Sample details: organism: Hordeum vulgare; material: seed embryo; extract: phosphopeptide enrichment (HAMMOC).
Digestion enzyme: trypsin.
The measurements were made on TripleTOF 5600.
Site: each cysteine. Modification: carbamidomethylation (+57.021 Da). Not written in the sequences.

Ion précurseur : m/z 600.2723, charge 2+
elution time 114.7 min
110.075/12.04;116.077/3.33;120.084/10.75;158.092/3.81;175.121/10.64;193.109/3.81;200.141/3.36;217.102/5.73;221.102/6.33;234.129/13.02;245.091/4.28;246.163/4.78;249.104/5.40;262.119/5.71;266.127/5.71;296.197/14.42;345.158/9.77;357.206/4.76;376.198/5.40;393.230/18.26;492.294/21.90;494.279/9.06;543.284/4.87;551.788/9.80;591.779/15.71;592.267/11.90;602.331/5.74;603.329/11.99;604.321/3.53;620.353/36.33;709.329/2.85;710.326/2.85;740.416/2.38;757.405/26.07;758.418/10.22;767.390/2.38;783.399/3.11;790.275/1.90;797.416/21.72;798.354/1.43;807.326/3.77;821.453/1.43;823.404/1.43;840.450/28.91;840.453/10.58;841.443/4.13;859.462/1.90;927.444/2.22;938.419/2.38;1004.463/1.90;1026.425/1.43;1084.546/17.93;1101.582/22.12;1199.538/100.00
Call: NFT[Phospho]HQVFAR 99%
Precursor mass error: +1.3 ppm | Share of listed intensity explained: 55% | Backbone bonds with an ion: 6 of 8 | Observed mass: 1198.530 Da | Residues the ladder does not order: N1-F2, F7-A8
Assignments:
| m/z | ion |
|---|---|
| 120.08 | imm F |
| 158.09 | y1-NH3 |
| 175.12 | y1 |
| 245.09 | b2-NH3 |
| 262.12 | b2 |
| 345.16 | b3-H3PO4 |
| 376.20 | y3-NH3 |
| 393.23 | y3 |
| 492.29 | y4 |
| 603.33 | y5-NH3 |
| 620.35 | y5 |
| 709.33 | b6-H3PO4 |
| 757.41 | y6 |
| 807.33 | b6 |
| 840.45 | y7-H3PO4 |
| 927.44 | b8-H3PO4 |
| 938.42 | y7 |
| 1199.54 | precursor |